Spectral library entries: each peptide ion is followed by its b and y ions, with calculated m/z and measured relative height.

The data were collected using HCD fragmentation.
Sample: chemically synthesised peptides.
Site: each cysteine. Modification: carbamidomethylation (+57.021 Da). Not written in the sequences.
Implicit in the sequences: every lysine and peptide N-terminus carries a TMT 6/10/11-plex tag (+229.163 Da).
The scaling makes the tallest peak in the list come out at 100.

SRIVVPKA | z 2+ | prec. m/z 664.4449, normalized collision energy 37
317.2022; 6 [b1]
392.7657; 3 [b5^2]
447.3128; 5 [y2]
473.3033; 31 [b2]
506.3474; 7 [y7^2]
544.3656; 100 [y3]
586.3874; 33 [b3]
619.9211; 34 [b7^2]
643.4340; 59 [y4]
685.4558; 10 [b4]
742.5024; 18 [y5]
784.5242; 28 [b5]
855.5865; 14 [y6]

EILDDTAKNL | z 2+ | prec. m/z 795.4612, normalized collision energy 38
359.2128; 100 [b1]
472.2969; 53 [b2]
585.3809; 26 [b3]
603.4027; 23 [y3]
616.3584; 1 [y9^2]
672.8924; 29 [b8^2]
674.4398; 14 [y4]
700.4079; 51 [b4]
729.9139; 26 [b9^2]
775.4875; 41 [y5]
815.4348; 56 [b5]
890.5145; 28 [y6]
916.4825; 16 [b6]
987.5196; 19 [b7]
1005.5414; 23 [y7]
1118.6255; 21 [y8]
1231.7096; 13 [y9]

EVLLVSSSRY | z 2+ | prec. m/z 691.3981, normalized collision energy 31
182.0812; 7 [y1]
338.1823; 7 [y2]
359.2128; 54 [b1]
458.2812; 41 [b2]
571.3653; 57 [b3]
599.2784; 23 [y5]
600.8611; 100 [b9^2]
684.4493; 94 [b4]
698.3468; 34 [y6]
783.5178; 56 [b5]
811.4308; 39 [y7]
870.5498; 29 [b6]
924.5149; 54 [y8]
1023.5833; 67 [y9]
1044.6139; 13 [b8]

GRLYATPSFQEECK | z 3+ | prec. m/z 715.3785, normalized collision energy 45
222.1500; 31 [b2^2]
278.6920; 6 [b3^2]
287.1917; 14 [b1]
360.2237; 9 [b4^2]
376.2757; 100 [y1]
395.7423; 14 [b5^2]
443.2928; 23 [b2]
446.2661; 10 [b6^2]
494.7925; 7 [b7^2]
536.3064; 57 [y2]
538.3085; 23 [b8^2]
556.3768; 8 [b3]
665.3490; 37 [y3]
675.8720; 12 [b10^2]
719.4402; 18 [b4]
790.4773; 13 [b5]
794.3916; 32 [y4]
891.5250; 13 [b6]
922.4501; 12 [y5]
1075.6097; 10 [b8]

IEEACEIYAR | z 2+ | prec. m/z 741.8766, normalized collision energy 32
175.1190; 57 [y1]
246.1561; 7 [y2]
343.2543; 35 [b1]
409.2194; 10 [y3]
472.2969; 27 [b2]
522.3035; 36 [y4]
601.3395; 29 [b3]
651.3461; 8 [y5]
672.3766; 27 [b4]
811.3767; 11 [y6]
832.4072; 24 [b5]
882.4138; 34 [y7]
961.4498; 100 [b6]
1011.4564; 32 [y8]
1074.5339; 54 [b7]
1140.4990; 70 [y9]
1237.5972; 22 [b8]
1308.6343; 23 [b9]

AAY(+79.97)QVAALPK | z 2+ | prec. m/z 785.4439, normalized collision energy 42
301.2073; 29 [b1]
372.2444; 24 [b2]
376.2757; 18 [y1]
473.3285; 100 [y2]
586.4125; 10 [y3]
615.2741; 15 [b3]
657.4497; 6 [y4]
728.4868; 9 [y5]
743.3327; 29 [b4]
827.5552; 3 [y6]
842.4011; 17 [b5]
913.4382; 23 [b6]
984.4753; 18 [b7]
1097.5593; 5 [b8]

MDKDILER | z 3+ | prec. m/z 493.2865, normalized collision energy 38
175.1190; 52 [y1]
304.1616; 3 [y2]
361.2107; 4 [b1]
417.2456; 8 [y3]
474.7649; 100 [b4^2]
476.2376; 14 [b2]
501.8109; 22 [y6^2]
530.3297; 31 [y4]
531.3069; 40 [b5^2]
559.3243; 6 [y7^2]
587.8489; 25 [b6^2]
645.3566; 3 [y5]
652.3702; 27 [b7^2]

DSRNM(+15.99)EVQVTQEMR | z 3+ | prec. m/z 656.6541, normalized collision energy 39
175.1190; 86 [y1]
294.6688; 29 [b3^2]
306.1594; 100 [y2]
345.1971; 71 [b1]
351.6902; 21 [b4^2]
435.2020; 7 [y3]
489.7292; 7 [b6^2]
539.2634; 7 [b7^2]
563.2606; 14 [y4]
603.2927; 29 [b8^2]
652.8270; 7 [b9^2]
664.3083; 43 [y5]
703.3508; 7 [b10^2]
763.3767; 29 [y6]
767.3801; 7 [b11^2]
812.3825; 14 [y13^2]
831.9014; 7 [b12^2]
891.4353; 36 [y7]
897.4216; 14 [b13^2]
990.5037; 21 [y8]
1119.5463; 7 [y9]

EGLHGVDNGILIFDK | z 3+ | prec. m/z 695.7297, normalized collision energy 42
319.6892; 21 [y3^2]
333.6923; 58 [b4^2]
359.2128; 5 [b1]
362.2030; 100 [b5^2]
376.2757; 61 [y1]
411.7372; 17 [b6^2]
416.2343; 15 [b2]
469.2507; 35 [b7^2]
491.3027; 22 [y2]
526.2722; 21 [b8^2]
529.3184; 48 [b3]
554.7828; 69 [b9^2]
611.3249; 2 [b10^2]
638.3711; 38 [y3]
666.3773; 14 [b4]
723.3987; 7 [b5]
724.4089; 2 [b12^2]
751.4551; 13 [y4]
822.4671; 2 [b6]
864.5392; 9 [y5]
937.4941; 2 [b7]
1051.5370; 1 [b8]
1108.5585; 3 [b9]

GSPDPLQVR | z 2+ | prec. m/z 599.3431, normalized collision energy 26
175.1190; 4 [y1]
287.1917; 1 [b1]
374.2237; 4 [b2]
586.3034; 99 [b4]
612.3828; 100 [y5]
796.4402; 2 [b6]
824.4625; 2 [y7]
924.4988; 3 [b7]
1023.5672; 3 [b8]

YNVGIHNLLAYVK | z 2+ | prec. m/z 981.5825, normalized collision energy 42
376.2757; 89 [y1]
393.2336; 39 [b1]
457.2583; 8 [b6^2]
475.3441; 32 [y2]
507.2765; 75 [b2]
514.2798; 42 [b7^2]
570.8218; 12 [b8^2]
606.3448; 39 [b3]
638.4075; 25 [y3]
663.3663; 100 [b4]
709.4446; 28 [y4]
776.4504; 54 [b5]
822.5287; 16 [y5]
913.5093; 19 [b6]
935.6127; 11 [y6]
1027.5522; 27 [b7]
1140.6364; 12 [b8]
1253.7203; 11 [b9]

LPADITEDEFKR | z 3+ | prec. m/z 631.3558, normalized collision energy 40
175.1190; 32 [y1]
340.2263; 13 [y3^2]
343.2543; 77 [b1]
404.7476; 66 [y4^2]
462.2610; 21 [y5^2]
511.3441; 7 [b3]
577.3062; 5 [y7^2]
626.3711; 71 [b4]
633.8482; 37 [y8^2]
679.4453; 5 [y3]
691.3617; 9 [y9^2]
726.8802; 8 [y10^2]
739.4551; 11 [b5]
775.4066; 100 [y11^2]
808.4879; 9 [y4]
859.4743; 7 [b11^2]
923.5148; 6 [y5]
1052.5574; 4 [y6]
1153.6051; 12 [y7]
1213.6150; 4 [b9]
1266.6891; 4 [y8]
1381.7161; 4 [y9]